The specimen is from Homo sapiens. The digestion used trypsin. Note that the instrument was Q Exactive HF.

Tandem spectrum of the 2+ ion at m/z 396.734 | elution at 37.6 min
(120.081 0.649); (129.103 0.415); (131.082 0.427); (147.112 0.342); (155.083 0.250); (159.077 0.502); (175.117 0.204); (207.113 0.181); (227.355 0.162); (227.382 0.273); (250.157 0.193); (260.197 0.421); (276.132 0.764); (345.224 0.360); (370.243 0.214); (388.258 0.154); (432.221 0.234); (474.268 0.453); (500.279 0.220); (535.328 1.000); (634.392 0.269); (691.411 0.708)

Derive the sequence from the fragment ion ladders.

The neutral mass of the precursor (m/z 396.734, 2+) is 791.453 Da.

Take water plus a proton (19.018) as the start and read the y series from the C-terminus:
y1 147.112: +128.094 = K
y2 260.197: +113.085 = L/I
y3 388.258: +128.061 = Q
y4 535.328: +147.070 = F
y5 634.392: +99.064 = V
y6 691.411: +57.019 = G
From: last y ion; to: whole peptide (MH+); difference: 101.05 = T

The peptide comes out as TGVFQLK, calculated mass 791.454 Da. Caveat: nothing in these steps tells L from I.

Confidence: 99%
Interpreted peaks:
147.11 → y1
260.20 → y2
388.26 → y3
535.33 → y4
634.39 → y5
691.41 → y6
159.08 → b2
129.10 → y1-H2O
370.24 → y3-H2O
131.08 → a2
276.13 → internal FQ
120.08 → imm F